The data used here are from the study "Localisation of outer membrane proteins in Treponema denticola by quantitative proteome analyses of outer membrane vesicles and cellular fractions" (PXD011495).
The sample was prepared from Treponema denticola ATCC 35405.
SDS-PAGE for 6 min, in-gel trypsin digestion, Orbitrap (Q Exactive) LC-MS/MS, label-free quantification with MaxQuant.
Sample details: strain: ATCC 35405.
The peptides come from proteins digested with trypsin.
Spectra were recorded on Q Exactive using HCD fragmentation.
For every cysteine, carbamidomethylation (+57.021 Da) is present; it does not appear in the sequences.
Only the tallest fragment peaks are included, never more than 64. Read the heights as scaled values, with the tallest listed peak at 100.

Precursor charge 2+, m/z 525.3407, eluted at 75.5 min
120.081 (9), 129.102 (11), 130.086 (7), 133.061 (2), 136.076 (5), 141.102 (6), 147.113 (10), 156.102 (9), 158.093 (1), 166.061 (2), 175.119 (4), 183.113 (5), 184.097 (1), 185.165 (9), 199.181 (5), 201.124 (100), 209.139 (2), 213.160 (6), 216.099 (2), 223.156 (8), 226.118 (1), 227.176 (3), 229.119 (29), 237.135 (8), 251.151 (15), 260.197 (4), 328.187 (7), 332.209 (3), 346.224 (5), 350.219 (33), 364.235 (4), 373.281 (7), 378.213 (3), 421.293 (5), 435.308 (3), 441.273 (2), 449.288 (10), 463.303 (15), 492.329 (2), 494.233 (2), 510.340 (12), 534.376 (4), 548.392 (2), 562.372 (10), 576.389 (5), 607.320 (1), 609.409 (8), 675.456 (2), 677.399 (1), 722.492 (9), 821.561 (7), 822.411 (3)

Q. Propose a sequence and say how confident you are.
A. DIVLVHLLK
Assignment confidence: 99%

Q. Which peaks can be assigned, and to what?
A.
m/z 201.124: a2
m/z 350.219: internal LVH
m/z 229.119: b2
m/z 463.303: internal LVHL
m/z 251.151: internal HL
m/z 510.340: y4
m/z 129.102: y1-H2O
m/z 147.113: y1
m/z 449.288: internal VLVH
m/z 722.492: y6
m/z 185.165: internal IV-CO
m/z 237.135: internal VH
m/z 609.409: y5
m/z 223.156: internal HL-CO
m/z 130.086: y1-NH3
m/z 328.187: b3
m/z 821.561: y7
m/z 373.281: y3
m/z 213.160: internal IV
m/z 199.181: internal LL-CO
m/z 364.235: internal HLL
m/z 260.197: y2
m/z 227.176: internal LL
m/z 209.139: internal VH-CO
m/z 492.329: y4-H2O
m/z 441.273: b4
m/z 677.399: b6

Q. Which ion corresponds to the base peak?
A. The ion observed at m/z 201.124 is a2. It represents the first 2 residues (DI), charge 1+, minus CO.